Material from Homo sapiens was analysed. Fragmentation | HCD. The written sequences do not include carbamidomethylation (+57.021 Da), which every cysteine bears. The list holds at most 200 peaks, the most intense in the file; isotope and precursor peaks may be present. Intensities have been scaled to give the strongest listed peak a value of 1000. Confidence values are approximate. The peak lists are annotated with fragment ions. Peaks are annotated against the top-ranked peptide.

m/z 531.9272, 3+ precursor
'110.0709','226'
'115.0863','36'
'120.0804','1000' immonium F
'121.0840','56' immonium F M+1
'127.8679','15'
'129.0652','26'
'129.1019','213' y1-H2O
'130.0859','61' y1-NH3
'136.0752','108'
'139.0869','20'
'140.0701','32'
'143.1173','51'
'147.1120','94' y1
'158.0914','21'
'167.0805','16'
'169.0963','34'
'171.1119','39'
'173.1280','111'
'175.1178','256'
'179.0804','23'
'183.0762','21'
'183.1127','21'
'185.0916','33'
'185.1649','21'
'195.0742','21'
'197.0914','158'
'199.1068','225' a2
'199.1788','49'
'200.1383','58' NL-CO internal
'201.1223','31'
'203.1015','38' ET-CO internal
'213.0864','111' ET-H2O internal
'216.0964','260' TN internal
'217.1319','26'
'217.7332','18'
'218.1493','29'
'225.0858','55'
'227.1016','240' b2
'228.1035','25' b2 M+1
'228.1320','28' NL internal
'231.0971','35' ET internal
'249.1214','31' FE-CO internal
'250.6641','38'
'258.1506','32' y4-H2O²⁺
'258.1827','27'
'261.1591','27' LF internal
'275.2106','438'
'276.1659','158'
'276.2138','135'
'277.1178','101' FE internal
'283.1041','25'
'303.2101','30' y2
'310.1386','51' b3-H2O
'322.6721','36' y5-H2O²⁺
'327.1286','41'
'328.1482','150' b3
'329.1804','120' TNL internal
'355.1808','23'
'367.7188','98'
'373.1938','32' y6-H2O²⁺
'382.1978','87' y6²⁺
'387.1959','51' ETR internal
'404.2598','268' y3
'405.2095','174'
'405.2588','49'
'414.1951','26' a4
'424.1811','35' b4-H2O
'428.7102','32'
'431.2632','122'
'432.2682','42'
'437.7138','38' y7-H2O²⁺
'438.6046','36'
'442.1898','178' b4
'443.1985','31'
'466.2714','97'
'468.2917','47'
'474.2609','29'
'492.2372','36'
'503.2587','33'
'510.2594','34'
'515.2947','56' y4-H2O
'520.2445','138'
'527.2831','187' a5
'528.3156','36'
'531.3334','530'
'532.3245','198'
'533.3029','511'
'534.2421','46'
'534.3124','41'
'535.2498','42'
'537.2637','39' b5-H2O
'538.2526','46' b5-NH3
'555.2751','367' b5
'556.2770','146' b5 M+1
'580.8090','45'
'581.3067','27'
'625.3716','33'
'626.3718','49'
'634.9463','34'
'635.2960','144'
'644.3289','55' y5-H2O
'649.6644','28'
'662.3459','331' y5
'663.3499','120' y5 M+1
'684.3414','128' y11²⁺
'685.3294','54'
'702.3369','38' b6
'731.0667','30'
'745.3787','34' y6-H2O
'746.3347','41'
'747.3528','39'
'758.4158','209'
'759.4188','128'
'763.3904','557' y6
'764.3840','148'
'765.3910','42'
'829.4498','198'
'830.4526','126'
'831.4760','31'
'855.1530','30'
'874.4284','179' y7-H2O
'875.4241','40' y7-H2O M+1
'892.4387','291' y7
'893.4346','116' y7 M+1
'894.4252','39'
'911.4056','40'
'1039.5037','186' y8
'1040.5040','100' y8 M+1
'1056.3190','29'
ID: PETNLFETEETRK (firm)
Elemental formula: C68H108N18O26
Error: -5.3 ppm
Explained intensity: 52%
From protein: Lysine--tRNA ligase (KARS1, Q15046)
Residues: 409-421
Organism: Homo sapiens
Residues whose order the peaks leave open: P1-E2